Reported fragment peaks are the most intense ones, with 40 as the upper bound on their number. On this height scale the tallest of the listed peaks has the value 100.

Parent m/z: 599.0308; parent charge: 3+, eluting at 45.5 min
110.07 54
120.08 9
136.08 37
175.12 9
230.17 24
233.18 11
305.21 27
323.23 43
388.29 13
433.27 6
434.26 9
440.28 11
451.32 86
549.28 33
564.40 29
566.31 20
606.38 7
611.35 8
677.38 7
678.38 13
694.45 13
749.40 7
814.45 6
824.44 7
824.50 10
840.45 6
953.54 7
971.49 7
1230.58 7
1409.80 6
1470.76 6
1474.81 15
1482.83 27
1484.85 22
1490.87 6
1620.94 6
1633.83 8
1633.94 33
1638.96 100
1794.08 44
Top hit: [+304.2071]-TVEDK[+304.2071]YK[+304.2071] 0.90
Chemical formula: C63[13C]21H138N12[15N]6O23; Theoretical neutral mass: 1794.0709 Da; Explained intensity: 20%; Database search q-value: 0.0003; Protein: TNF receptor-associated factor (Traf3, A0A0G2K7X2); Organism: Rattus norvegicus; Observed mass: 1794.071 Da; Residues the ladder does not order: T1-D4, K5-Y6
What each peak is:
110.07 54 none
120.08 9 none
136.08 37 immonium Y
175.12 9 none
230.17 24 none
233.18 11 none
305.21 27 whole tag
323.23 43 none
388.29 13 none
433.27 6 none
434.26 9 none
440.28 11 none
451.32 86 y1
549.28 33 none
564.40 29 none
566.31 20 none
606.38 7 a3
611.35 8 none
677.38 7 none
678.38 13 none
694.45 13 none
749.40 7 b4
814.45 6 none
824.44 7 none
824.50 10 none
840.45 6 none
953.54 7 none
971.49 7 none
1230.58 7 none
1409.80 6 none
1470.76 6 none
1474.81 15 none
1482.83 27 none
1484.85 22 none
1490.87 6 none
1620.94 6 none
1633.83 8 none
1633.94 33 none
1638.96 100 none
1794.08 44 none

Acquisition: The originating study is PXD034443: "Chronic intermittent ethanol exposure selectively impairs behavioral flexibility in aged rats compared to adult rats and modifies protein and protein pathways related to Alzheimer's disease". Organism(s): Rattus norvegicus. Sample details: material: hippocampus; time: young adult (8 weeks old at start); tmt mix: ethanol gavage and water gavage rats; fraction: 6. Proteins were subjected to digestion with trypsin. Note that the instrument was Q Exactive HF.